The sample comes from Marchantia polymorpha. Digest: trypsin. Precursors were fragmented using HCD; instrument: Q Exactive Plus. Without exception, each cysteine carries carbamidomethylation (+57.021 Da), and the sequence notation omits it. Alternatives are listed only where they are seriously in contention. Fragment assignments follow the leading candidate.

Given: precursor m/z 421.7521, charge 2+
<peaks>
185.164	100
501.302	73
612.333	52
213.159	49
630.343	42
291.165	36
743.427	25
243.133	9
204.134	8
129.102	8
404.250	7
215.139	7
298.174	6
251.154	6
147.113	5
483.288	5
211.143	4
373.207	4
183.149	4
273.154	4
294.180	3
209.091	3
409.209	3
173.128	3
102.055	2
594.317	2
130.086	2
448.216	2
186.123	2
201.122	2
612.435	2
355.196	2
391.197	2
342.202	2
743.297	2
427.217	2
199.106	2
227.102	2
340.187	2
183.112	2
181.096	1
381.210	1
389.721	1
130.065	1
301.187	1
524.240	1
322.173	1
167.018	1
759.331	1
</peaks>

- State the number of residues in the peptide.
  The peptide is 8 residues long.

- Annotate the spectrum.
  immonium E = 102.055 | y1-18 = 129.102 | y1-17 = 130.086 | y1 = 147.113 | internal LS-28 = 173.128 | internal LS-18 = 183.112 | internal PL-28 = 183.149 | a2 = 185.164 | y2-18 = 186.123 | internal EP-28 = 199.106 | internal LS = 201.122 | y2 = 204.134 | internal EP-18 = 209.091 | internal PL = 211.143 | b2 = 213.159 | internal LE-28 = 215.139 | internal EP = 227.102 | internal LE = 243.133 | y5(2+) = 251.154 | y3-18 = 273.154 | y3 = 291.165 | internal PLS = 298.174 | internal LEP-18 = 322.173 | internal LEP = 340.187 | b3 = 342.202 | internal PLSG = 355.196 | y4 = 404.250 | internal EPLS = 427.217 | y5-18 = 483.288 | y5 = 501.302 | y6-18 = 612.333 | y6 = 630.343 | y7 = 743.427

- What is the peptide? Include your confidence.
  VLEPLSGK
Estimated confidence: 99%
Alternative assignments: none found

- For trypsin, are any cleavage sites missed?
  None.

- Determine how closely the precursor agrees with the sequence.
  The error is -1.5 ppm, given a calculated m/z of 421.7527.